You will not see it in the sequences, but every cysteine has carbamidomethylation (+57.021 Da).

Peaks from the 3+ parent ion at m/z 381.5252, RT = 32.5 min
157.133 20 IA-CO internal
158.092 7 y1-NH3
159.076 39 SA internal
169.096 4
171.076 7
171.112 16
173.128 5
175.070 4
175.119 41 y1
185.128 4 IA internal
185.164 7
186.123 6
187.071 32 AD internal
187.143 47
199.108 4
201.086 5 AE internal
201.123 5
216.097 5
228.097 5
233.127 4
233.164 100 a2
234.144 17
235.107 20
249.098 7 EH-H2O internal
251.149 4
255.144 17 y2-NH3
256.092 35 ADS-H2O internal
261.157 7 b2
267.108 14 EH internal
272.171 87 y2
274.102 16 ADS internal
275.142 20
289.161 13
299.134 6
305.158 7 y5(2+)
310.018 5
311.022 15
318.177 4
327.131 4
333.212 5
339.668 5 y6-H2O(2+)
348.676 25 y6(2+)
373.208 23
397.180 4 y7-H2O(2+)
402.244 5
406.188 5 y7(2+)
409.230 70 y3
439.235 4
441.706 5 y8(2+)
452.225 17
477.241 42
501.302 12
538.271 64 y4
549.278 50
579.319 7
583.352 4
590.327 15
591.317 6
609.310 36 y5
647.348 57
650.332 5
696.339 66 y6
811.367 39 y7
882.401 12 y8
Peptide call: FIADSAEHPR (0.99)
Elemental formula: C50H75N15O16
Error: +1.9 ppm
Matched intensity: 62%
Neutral mass: 1141.554 Da

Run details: The digest was prepared with trypsin. MS instrument: Q Exactive.